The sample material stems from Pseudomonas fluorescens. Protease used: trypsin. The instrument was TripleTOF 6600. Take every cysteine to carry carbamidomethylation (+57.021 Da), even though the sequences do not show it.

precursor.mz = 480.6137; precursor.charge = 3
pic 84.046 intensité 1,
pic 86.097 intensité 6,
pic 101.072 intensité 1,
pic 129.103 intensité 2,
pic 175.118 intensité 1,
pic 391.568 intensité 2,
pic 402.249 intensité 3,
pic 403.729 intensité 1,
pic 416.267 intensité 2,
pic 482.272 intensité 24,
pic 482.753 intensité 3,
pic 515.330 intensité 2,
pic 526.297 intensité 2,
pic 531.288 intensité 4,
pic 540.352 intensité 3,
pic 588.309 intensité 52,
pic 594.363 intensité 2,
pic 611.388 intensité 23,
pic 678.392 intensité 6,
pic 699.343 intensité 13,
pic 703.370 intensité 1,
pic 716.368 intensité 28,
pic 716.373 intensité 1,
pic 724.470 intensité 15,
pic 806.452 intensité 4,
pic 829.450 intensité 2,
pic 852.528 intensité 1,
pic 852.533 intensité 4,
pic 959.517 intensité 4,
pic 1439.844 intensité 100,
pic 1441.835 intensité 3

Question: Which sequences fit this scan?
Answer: {"LKVQAAIQGEQVR": 0.99}

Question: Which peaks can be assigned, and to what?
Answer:
84.046  Imm-E-H2O
86.097  Imm-L/I
101.072  Imm-Q
175.118  y1
402.249  y3
531.288  y4
540.352  b5
588.309  y5
594.363  b6-NH3
611.388  b6
699.343  y6-NH3
716.368  y6
724.470  b7
829.450  y7
852.528  b8

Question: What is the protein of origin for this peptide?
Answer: Nucleotide-binding protein Pfl01_4421 (Pfl01_4421, Q3K7U6), residues 117 to 129.

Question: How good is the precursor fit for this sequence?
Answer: Error in ppm: -4.4 (calculated m/z 480.6158).

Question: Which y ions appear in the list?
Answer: y1, y3, y4, y5, y6 and y7.